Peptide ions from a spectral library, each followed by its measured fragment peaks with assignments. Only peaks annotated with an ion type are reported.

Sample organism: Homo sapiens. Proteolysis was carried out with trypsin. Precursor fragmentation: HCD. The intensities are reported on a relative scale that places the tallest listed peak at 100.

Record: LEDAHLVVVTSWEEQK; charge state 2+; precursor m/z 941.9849
101.072 18 Q immonium
102.056 21 E immonium
110.072 73 H immonium
129.103 50 y1-H2O+
130.087 10 y1-NH3+
147.113 40 y1+
159.093 26 W immonium
201.125 17 internal VT
209.105 27 internal AH
215.140 12 a2+
251.152 30 internal HL
257.163 20 y2-H2O+
258.110 36 internal EQ
258.146 33 y2-NH3+
275.173 32 y2+
322.192 19 internal AHL
324.131 15 internal DAH
358.165 19 b3+
386.207 19 y3-H2O+
404.216 11 y3+
533.259 26 y4+
538.264 51 a5+
566.260 86 b5+
651.350 49 a6+
679.345 100 b6+
727.889 10 y12++
778.412 71 b7+
806.380 28 y6+
877.482 44 b8+
907.416 54 y7+
976.554 22 b9+
1006.489 41 y8+
1105.556 74 y9+
1204.627 73 y10+
1317.720 39 y11+
Assignment confidence: 0.99

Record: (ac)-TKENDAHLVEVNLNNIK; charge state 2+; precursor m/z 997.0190
110.071 7 H immonium
129.102 18 y1-H2O+
130.086 9 y1-NH3+
147.112 21 y1+
229.093 10 internal NN
260.195 14 y2+
342.175 13 internal NLN
357.215 18 y3-NH3+
374.240 40 y3+
488.283 60 y4+
601.366 18 y5+
698.381 12 y6-NH3+
715.412 63 y6+
801.384 11 b14-H2O++
814.477 40 y7+
838.362 42 b7+
858.917 18 b15-NH3++
867.431 47 b15++
943.524 100 y8+
988.001 87 prec-H2O++
1042.581 92 y9+
1155.667 66 y10+
1292.732 49 y11+
1363.760 47 y12+
1392.670 13 b12+
Assignment confidence: 0.95

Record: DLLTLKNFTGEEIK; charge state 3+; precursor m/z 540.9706
102.056 9 E immonium
120.081 89 F immonium
129.103 44 y1-H2O+
130.087 12 y1-NH3+
147.113 19 y1+
159.076 6 internal TG
187.072 8 internal GE
187.145 14 internal LT-CO
197.129 8 internal LT-H2O
201.124 100 a2+
215.140 13 internal LT
229.119 29 b2+
242.186 6 y2-H2O+
260.198 13 y2+
342.205 3 b3+
533.280 8 y9++
575.308 12 y5+
640.350 10 y11++
676.353 10 y6+
696.893 7 y12++
823.419 7 y7+
937.465 11 y8+
1065.560 5 y9+
Assignment confidence: 0.99

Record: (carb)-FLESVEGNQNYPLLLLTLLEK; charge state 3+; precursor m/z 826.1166
183.149 7 internal PL-CO
191.081 50 b1+
211.144 7 internal PL
243.109 5 internal NQ
243.134 11 internal LE
258.146 3 y2-H2O+
276.156 4 y2+
304.165 44 b2+
312.155 7 internal LES-H2O
324.228 5 internal PLL
330.164 5 internal LES
389.240 7 y3+
414.173 5 internal GNQN
433.208 23 b3+
437.312 3 internal PLLL
502.229 26 b4-H2O+
502.322 8 y4+
520.237 7 b4+
576.884 14 y10++
601.297 21 b5-H2O+
603.372 16 y5+
619.305 4 b5+
651.444 4 internal PLLLLT
658.414 4 y11++
716.455 24 y6+
829.541 22 y7+
942.625 19 y8+
1055.710 8 y9+
1152.760 100 y10+
1161.516 2 b10+
1315.821 14 y11+
1324.574 3 b11+
1429.862 11 y12+
1557.924 3 y13+
Assignment confidence: 0.99